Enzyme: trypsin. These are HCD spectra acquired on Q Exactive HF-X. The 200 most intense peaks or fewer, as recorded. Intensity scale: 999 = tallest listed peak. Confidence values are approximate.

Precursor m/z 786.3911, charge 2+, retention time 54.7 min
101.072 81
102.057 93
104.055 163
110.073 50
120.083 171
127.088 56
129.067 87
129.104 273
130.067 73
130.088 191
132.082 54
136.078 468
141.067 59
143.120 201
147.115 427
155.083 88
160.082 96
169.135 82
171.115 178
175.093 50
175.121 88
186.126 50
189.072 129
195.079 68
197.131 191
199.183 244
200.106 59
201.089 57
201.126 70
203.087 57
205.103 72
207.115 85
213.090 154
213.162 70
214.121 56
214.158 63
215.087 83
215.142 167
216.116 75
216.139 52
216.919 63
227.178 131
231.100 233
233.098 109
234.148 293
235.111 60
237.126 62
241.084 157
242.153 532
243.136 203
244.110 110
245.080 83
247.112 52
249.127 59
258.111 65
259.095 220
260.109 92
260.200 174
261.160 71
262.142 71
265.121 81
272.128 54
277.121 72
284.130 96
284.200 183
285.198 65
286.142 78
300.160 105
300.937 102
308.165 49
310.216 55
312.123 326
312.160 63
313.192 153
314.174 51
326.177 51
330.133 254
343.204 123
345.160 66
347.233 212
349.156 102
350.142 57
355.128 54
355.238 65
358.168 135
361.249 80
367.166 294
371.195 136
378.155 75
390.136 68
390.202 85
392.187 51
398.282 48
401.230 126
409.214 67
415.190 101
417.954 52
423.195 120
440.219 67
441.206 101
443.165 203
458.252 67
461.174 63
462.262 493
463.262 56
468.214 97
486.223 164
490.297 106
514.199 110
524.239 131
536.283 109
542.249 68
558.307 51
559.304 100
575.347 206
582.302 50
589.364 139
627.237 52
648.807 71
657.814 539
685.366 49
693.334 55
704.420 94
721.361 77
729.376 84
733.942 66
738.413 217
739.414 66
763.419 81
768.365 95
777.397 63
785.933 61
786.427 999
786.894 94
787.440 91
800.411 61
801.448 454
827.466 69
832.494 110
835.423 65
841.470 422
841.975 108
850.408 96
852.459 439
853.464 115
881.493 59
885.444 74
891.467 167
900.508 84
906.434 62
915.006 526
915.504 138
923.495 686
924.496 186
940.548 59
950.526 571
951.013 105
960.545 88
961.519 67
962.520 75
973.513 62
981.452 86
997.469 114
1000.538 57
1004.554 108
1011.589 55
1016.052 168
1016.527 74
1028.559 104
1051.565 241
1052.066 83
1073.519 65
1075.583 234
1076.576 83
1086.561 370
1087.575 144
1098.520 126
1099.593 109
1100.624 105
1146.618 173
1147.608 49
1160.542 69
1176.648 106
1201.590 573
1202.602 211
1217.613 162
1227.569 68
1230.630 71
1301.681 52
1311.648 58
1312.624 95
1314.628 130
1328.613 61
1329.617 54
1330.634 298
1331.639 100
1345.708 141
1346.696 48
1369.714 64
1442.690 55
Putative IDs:
  AGLEDYANYIDLSK | very strong
Calculated monoisotopic mass: 1570.7515 Da
Precursor mass error: +10.3 ppm
Intensity explained: 30%
Source protein: Cation-translocating P-type ATPase (RAK27_03330, A0AAW9JVL0)
Location: 476-489
Neutral mass: 1570.768 Da
Order not shown by the fragments: A1-G2
Labelled peaks: 923.495: y8, 1201.590: y10, 242.153: b3, 462.262: y4, 136.078: immonium Y, 852.459: y7, 147.115: y1, 1086.561: y9, 1330.634: y11, 234.148: y2, 129.104: y1-H2O, 738.413: y6, 347.233: y3, 1202.602: y10 13C, 575.347: y5, 130.088: y1-NH3, 924.496: y8 13C, 486.223: b5, 371.195: b4, 358.168: internal-LED, 343.204: a4, 853.464: y7 13C, 300.160: internal-GLE, 349.156: internal-YAN, 415.190: internal-GLED, 1331.639: y11 13C, 468.214: b5-H2O, 1312.624: y11-H2O, 102.057: immonium E, 129.067: b2, 101.072: a2, 739.414: y6 13C, 835.423: y7-NH3, 214.158: a3, 350.142: internal-DYA, 463.262: y4 13C, 216.139: y2-H2O, 392.187: internal-YID